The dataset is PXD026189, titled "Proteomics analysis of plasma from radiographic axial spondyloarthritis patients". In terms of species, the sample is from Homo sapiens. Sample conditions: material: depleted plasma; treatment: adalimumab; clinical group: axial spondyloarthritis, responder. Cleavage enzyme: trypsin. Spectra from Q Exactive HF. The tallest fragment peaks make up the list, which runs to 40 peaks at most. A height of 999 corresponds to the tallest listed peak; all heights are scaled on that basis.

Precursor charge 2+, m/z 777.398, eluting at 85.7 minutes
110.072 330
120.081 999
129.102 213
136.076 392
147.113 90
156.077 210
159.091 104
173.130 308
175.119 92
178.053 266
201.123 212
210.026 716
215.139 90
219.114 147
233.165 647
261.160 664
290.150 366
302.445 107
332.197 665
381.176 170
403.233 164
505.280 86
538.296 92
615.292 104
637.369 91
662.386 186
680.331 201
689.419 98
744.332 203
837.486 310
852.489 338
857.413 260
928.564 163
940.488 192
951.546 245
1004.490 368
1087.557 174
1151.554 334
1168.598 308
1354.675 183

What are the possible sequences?
LFAAFFLEM[+15.9949]AQLH, 0.99

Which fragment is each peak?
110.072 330 immonium H
120.081 999 immonium F
129.102 213 n/a
136.076 392 n/a
147.113 90 n/a
156.077 210 y1
159.091 104 n/a
173.130 308 n/a
175.119 92 n/a
178.053 266 n/a
201.123 212 n/a
210.026 716 n/a
215.139 90 n/a
219.114 147 internal FA
233.165 647 a2
261.160 664 b2
290.150 366 internal FAA
302.445 107 n/a
332.197 665 b3
381.176 170 n/a
403.233 164 b4
505.280 86 n/a
538.296 92 n/a
615.292 104 y5
637.369 91 n/a
662.386 186 n/a
680.331 201 y6-CH4SO
689.419 98 n/a
744.332 203 y6
837.486 310 n/a
852.489 338 n/a
857.413 260 y7
928.564 163 n/a
940.488 192 y8-CH4SO
951.546 245 n/a
1004.490 368 y8
1087.557 174 y9-CH4SO
1151.554 334 y9
1168.598 308 n/a
1354.675 183 n/a
Looks chimeric with: VTGEGC[+57.0215]VYLQTSLK (2+), giving 147.113 = y1; 201.123 = b2; 689.419 = y6; 951.546 = y8; 1168.598 = y10; 1354.675 = y12